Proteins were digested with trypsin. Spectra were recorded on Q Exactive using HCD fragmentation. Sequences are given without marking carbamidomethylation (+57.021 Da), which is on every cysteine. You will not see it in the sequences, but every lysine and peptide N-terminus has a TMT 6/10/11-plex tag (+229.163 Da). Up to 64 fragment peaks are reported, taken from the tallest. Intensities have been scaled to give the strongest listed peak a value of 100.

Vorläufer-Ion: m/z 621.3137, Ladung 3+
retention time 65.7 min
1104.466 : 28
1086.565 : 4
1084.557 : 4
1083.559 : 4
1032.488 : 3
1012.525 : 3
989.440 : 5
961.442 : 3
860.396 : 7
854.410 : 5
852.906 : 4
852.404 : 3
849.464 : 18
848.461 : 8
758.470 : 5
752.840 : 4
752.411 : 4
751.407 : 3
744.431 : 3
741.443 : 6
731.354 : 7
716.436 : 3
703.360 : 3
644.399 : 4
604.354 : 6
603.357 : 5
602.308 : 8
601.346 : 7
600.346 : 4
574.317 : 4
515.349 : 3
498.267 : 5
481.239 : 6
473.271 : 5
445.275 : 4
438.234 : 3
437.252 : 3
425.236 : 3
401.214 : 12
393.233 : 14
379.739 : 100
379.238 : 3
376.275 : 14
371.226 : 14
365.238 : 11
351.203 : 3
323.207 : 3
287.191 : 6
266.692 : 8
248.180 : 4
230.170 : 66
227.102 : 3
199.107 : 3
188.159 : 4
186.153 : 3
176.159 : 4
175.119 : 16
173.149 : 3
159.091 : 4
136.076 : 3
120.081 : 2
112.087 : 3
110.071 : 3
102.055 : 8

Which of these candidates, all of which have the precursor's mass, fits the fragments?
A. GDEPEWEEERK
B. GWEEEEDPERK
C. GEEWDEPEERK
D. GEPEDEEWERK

GWEEEEDPERK, option B.

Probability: 99%
What each peak is:
mz,ion
379.739,y4++
230.170,cleaved tag
1104.466,b7
376.275,y1
371.226,y4-NH3++
602.308,b3
266.692,y2++
102.055,imm(E)
860.396,b5
731.354,b4
741.443,y4-NH3
287.191,b1
989.440,b6
758.470,y4
473.271,b2
445.275,a2
159.091,imm(W)
574.317,a3
227.102,internal-PE
703.360,a4
515.349,y2-NH3
961.442,a6
112.087,imm(R-NH3)
437.252,y5++
199.107,internal-PE-CO